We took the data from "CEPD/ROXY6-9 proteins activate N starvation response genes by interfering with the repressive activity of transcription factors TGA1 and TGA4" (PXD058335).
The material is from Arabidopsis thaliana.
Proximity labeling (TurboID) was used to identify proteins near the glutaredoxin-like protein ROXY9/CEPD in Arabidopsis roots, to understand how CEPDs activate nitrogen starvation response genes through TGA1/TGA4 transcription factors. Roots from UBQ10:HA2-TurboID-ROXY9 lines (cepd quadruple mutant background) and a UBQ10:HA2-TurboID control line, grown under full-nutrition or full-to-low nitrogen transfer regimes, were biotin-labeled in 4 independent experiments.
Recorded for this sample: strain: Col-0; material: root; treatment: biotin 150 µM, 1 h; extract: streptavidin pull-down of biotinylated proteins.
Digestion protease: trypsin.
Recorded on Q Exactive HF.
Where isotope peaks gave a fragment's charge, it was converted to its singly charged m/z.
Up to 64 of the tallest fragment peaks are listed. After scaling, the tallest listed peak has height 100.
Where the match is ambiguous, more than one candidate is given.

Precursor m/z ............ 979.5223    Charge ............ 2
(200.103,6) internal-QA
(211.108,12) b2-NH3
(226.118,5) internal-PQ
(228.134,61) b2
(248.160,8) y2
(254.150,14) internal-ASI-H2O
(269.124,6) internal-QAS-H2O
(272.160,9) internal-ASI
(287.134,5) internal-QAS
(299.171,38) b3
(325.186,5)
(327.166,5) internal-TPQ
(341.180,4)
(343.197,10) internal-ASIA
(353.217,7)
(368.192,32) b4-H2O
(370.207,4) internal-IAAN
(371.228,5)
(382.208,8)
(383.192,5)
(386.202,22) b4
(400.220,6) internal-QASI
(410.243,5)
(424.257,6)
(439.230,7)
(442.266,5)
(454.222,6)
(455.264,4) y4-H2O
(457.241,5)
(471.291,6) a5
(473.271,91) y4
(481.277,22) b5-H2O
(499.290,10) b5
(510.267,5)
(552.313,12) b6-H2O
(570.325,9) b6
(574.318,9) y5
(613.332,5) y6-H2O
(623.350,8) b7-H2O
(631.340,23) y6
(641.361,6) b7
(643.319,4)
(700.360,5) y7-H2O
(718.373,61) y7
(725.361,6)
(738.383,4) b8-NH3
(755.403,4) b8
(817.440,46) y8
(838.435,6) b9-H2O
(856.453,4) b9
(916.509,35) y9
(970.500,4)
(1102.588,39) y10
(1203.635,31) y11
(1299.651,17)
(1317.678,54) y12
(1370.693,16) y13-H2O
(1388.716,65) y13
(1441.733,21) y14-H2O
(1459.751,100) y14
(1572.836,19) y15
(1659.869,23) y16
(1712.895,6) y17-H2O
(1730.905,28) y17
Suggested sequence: VQASIAANTWVVSGTPQTK (confidence 0.99)
Modified residues: none
Elemental formula: C86H140N24O28
Theoretical neutral mass: 1957.0269 Da
Explained intensity: 91%
Cleavages seen: 15 of 18
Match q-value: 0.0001
From protein: Nascent polypeptide-associated complex subunit beta (At1g73230, Q9CAT7)
Protein's organism: Arabidopsis thaliana